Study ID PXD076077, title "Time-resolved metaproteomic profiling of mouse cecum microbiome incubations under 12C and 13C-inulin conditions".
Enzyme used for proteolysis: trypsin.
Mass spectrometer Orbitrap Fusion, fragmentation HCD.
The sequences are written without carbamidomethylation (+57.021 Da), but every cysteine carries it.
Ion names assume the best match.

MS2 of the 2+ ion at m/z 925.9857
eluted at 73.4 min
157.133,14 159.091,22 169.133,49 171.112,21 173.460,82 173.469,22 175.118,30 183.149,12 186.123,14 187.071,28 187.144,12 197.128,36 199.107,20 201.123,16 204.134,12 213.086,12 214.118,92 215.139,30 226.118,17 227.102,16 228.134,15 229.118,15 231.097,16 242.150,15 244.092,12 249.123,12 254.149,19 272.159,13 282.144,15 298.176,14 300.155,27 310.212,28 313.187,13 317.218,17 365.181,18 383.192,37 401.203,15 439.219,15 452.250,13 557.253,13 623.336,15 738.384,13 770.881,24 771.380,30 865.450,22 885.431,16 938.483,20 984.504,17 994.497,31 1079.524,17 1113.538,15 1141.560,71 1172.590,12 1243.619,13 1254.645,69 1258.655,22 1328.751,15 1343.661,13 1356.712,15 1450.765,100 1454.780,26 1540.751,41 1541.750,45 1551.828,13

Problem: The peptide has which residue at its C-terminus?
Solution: Arginine [R].

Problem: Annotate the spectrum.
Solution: 175.118 is y1+, 187.071 is b2+, 272.159 is a3+, 282.144 is b3-H2O+, 298.176 is int TPV, 300.155 is b3+, 310.212 is int PVL, 383.192 is b4-H2O+, 401.203 is b4+, 865.450 is y7+, 994.497 is y8+, 1141.560 is y9+, 1254.645 is y10+, 1450.765 is y12+

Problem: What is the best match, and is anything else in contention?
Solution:
- EGITPVLFENSTFLQR: 0.99